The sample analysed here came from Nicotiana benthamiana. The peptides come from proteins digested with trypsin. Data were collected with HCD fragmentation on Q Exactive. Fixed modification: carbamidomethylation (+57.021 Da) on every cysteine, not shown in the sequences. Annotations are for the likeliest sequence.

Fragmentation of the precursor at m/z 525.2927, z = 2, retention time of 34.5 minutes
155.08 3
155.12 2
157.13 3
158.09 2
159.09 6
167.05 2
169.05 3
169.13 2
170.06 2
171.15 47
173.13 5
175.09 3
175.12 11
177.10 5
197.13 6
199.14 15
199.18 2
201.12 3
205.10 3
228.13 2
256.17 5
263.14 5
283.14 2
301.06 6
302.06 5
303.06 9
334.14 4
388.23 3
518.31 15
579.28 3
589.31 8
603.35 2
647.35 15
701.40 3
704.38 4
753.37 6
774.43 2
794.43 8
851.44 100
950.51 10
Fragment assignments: y7 = 851.44, a2 = 171.15, b2 = 199.14, y4 = 518.31, y5 = 647.35, y8 = 950.51, y6 = 794.43, y2 = 263.14, int GF-CO = 177.10, b3 = 256.17, int GFE = 334.14, int GF = 205.10
Proposed peptide: VVGFEVRPF
How sure: 0.99
Lower-ranked matches: nothing close
Formula: C51H76N12O12
Matched intensity: 68%
Cleavages seen: 6 of 8
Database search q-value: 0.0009
Measured neutral mass: 1048.571 Da
Residues whose order the peaks leave open: V6-R7, P8-F9